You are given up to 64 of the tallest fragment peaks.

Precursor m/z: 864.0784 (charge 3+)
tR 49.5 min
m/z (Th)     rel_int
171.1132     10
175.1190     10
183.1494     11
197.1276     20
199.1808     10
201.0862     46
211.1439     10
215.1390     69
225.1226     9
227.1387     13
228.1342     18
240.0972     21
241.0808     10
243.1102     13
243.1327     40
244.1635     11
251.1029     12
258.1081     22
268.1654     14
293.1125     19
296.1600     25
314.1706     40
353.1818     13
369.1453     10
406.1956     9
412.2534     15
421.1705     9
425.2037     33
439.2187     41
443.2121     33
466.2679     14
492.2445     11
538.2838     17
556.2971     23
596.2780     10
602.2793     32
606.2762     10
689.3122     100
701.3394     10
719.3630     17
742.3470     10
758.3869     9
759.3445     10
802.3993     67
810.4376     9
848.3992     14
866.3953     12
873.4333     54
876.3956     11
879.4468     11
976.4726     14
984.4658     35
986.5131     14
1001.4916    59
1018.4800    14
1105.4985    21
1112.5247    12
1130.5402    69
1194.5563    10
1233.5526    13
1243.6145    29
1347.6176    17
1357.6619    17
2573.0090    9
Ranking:
1. EIAELYEQEQNLEQAISYYEK | 0.99
Molecular formula: C115H172N26O42
Calculated monoisotopic mass: 2589.2122 Da
Error: +0.4 ppm
Intensity explained: 78%
Bonds covered: 17 of 20
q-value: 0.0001
Neutral mass: 2589.213 Da
Order not fixed by the main ion series: E1-I2, Y19-K21
Ion assignments:
201.0862	int(AE)
215.1390	a2
225.1226	b2-H2O
228.1342	int(NL)
240.0972	int(EQ-H2O)
243.1102	int(QN)
243.1327	b2
251.1029	int(SY)
258.1081	int(EQ)
293.1125	int(YE)
296.1600	b3-H2O
314.1706	b3
406.1956	int(ELY)
421.1705	int(YEQ)
425.2037	b4-H2O
439.2187	y3
443.2121	b4
492.2445	y8-H2O++
538.2838	b5-H2O
556.2971	b5
602.2793	y4
689.3122	y5
701.3394	b6-H2O
719.3630	b6
802.3993	y6
848.3992	b7
873.4333	y7
976.4726	b8
984.4658	y8-NH3
1001.4916	y8
1105.4985	b9
1112.5247	y9-H2O
1130.5402	y9
1233.5526	b10
1243.6145	y10
1347.6176	b11
1357.6619	y11

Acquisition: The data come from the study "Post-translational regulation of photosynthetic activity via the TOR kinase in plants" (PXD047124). This sample is of Nicotiana benthamiana origin. Recorded for this sample: material: leaf; treatment: biotin labelling; extract: streptavidin enrichment of biotinylated proteins. Digestion: trypsin. Spectra from Q Exactive, fragmentation method HCD.